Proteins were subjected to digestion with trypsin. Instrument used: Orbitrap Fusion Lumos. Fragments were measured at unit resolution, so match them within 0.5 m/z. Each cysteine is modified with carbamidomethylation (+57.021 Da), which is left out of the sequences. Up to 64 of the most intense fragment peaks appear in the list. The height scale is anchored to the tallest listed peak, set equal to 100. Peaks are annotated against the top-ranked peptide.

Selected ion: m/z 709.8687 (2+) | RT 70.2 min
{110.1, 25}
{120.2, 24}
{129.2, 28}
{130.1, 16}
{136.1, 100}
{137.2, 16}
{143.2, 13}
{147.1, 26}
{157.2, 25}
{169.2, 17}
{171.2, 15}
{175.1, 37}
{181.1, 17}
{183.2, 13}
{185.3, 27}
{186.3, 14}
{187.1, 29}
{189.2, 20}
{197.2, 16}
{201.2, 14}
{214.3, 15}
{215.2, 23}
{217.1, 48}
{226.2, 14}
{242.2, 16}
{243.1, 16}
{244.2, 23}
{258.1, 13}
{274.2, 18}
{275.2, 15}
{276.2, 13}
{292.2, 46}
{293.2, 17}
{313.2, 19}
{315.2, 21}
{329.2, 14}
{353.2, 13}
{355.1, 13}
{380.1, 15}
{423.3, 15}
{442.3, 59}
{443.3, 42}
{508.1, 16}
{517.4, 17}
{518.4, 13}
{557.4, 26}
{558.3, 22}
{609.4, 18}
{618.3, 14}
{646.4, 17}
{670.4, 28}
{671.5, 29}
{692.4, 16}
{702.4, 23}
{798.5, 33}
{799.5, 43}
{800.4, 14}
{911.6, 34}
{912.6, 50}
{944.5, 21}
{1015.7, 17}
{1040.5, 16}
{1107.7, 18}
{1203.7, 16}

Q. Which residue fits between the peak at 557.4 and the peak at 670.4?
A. Spacing 113.0 -> leucine or isoleucine (L/I), residue mass 113.1.

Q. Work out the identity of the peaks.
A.
* 136.1 = imm(Y)
* 157.2 = y1-H2O
* 175.1 = y1
* 217.1 = b2
* 380.1 = b3
* 442.3 = y4
* 508.1 = b4
* 557.4 = y5
* 670.4 = y6
* 798.5 = y7
* 911.6 = y8

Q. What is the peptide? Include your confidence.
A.
  SEYQLQLDGPLR, 0.99